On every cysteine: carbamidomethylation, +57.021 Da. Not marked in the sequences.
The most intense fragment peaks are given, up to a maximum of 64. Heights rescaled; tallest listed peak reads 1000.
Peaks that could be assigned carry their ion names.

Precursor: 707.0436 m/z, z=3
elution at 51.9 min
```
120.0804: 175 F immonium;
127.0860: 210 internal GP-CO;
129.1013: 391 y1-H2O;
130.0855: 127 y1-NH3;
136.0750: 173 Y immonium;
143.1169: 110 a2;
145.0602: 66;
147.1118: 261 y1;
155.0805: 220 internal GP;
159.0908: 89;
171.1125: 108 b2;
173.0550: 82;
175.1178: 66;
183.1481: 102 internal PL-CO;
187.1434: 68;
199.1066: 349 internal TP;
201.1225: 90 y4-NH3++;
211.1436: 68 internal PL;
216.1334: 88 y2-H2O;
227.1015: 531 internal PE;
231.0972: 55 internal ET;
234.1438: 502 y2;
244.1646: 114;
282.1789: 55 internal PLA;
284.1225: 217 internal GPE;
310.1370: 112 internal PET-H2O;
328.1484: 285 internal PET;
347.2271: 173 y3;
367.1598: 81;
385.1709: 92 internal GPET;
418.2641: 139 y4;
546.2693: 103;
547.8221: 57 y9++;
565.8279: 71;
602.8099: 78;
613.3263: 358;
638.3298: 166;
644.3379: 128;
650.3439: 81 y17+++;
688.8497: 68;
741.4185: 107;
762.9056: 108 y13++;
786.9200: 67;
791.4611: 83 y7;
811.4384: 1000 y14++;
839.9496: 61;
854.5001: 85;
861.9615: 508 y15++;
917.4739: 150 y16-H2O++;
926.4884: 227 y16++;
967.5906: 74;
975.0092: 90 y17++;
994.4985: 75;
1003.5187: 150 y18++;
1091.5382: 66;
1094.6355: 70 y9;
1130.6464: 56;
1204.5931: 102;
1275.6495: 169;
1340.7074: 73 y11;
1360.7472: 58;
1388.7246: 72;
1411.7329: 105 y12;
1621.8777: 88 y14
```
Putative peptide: LGPETPLAMDRFPYLALSK (99%)
Mods: none
Precursor error: -4.4 ppm
Share of listed intensity explained: 75%
Cleavages seen: 14 of 18
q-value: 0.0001
Source protein: Intestinal-type alkaline phosphatase (ALPI, P09923)
Taxon: Homo sapiens
Measured neutral mass: 2118.109 Da

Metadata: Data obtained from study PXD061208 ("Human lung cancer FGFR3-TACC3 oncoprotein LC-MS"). The sample is from Homo sapiens. Sample details: strain: A549; material: cell lysate immunoprecipitate; genotype: FGFR3 overexpression; extract: anti-FLAG immunoprecipitation. Peptides were generated by digestion with trypsin. Instrument and fragmentation method: Orbitrap Exploris 480, HCD.